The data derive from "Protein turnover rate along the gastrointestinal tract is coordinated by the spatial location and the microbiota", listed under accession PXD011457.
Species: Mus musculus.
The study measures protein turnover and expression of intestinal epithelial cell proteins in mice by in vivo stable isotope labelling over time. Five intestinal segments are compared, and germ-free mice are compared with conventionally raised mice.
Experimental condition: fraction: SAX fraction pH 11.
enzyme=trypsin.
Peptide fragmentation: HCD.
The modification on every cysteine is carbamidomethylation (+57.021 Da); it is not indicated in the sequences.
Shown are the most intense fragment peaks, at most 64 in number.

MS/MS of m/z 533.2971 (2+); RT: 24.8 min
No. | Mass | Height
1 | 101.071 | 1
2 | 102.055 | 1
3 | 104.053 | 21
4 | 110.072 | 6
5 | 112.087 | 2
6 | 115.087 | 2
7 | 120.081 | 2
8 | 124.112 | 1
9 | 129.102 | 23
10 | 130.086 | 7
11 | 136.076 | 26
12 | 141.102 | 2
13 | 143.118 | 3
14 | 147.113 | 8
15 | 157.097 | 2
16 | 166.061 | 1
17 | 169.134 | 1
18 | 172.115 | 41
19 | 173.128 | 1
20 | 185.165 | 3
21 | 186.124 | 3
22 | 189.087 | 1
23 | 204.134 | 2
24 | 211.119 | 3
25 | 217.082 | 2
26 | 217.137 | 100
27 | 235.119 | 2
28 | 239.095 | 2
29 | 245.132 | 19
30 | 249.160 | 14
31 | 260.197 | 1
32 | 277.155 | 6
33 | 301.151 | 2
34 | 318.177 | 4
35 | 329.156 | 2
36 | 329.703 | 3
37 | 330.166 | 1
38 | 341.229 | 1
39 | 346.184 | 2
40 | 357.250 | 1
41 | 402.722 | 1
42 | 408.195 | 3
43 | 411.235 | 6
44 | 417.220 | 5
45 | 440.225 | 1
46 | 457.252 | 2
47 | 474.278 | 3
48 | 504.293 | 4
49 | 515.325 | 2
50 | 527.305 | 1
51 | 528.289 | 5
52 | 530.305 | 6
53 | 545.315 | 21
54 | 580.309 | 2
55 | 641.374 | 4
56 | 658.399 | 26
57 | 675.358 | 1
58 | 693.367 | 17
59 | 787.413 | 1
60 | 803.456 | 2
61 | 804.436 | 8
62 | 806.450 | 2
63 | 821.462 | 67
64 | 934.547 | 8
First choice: MIYLARNGK (near certain)
Molecular formula: C47H80N14O12S | Theoretical neutral mass: 1064.5801 Da | Explained intensity: 76% | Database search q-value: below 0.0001 | Taxon: Mus musculus | Measured neutral mass: 1064.580 Da
Peak assignments: 147.113 (y1); 204.134 (y2); 318.177 (y3); 474.278 (y4); 545.315 (y5); 658.399 (y6); 329.703 (y6^2); 821.462 (y7); 411.235 (y7^2); 934.547 (y8); 245.132 (b2); 408.195 (b3); 129.102 (y1-H2O); 130.086 (y1-NH3); 186.124 (y2-H2O); 301.151 (y3-NH3); 457.252 (y4-NH3); 528.289 (y5-NH3); 641.374 (y6-NH3); 804.436 (y7-NH3); 402.722 (y7-NH3^2); 217.137 (a2); 249.160 (IY-CO internal); 277.155 (IY internal); 341.229 (LAR internal); 504.293 (YLAR internal); 104.053 (immonium M); 112.087 (immonium R-NH3); 136.076 (immonium Y)